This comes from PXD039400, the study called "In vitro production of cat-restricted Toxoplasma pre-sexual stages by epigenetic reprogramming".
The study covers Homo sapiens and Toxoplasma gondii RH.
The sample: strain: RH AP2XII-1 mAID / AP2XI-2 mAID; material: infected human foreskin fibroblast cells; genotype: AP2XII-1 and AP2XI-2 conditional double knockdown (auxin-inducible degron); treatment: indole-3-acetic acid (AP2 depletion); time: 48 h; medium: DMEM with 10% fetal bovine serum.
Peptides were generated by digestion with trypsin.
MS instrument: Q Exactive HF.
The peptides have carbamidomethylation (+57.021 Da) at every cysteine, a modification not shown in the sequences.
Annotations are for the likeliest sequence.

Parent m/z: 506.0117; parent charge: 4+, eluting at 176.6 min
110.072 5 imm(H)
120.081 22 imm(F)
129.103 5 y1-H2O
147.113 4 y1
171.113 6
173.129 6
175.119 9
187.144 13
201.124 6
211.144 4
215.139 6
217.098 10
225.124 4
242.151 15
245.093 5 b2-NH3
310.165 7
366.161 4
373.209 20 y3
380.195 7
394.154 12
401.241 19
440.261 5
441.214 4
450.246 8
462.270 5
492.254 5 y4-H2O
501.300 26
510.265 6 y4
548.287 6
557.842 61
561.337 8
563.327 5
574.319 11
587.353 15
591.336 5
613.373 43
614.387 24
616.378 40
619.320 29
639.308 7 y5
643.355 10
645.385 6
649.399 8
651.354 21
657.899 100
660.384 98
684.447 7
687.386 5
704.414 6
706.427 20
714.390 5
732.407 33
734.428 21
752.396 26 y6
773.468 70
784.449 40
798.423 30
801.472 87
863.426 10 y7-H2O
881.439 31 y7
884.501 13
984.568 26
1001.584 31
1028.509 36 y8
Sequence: FNPALHEALFELEHPEK
Chance of being right: 90%
Modified residues: none; Molecular formula: C94H137N23O27; Calculated monoisotopic mass: 2020.0054 Da; Error: +6.1 ppm; Share of listed intensity explained: 15%; Bonds covered: 7 of 16; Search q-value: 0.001; Precursor neutral mass: 2020.018 Da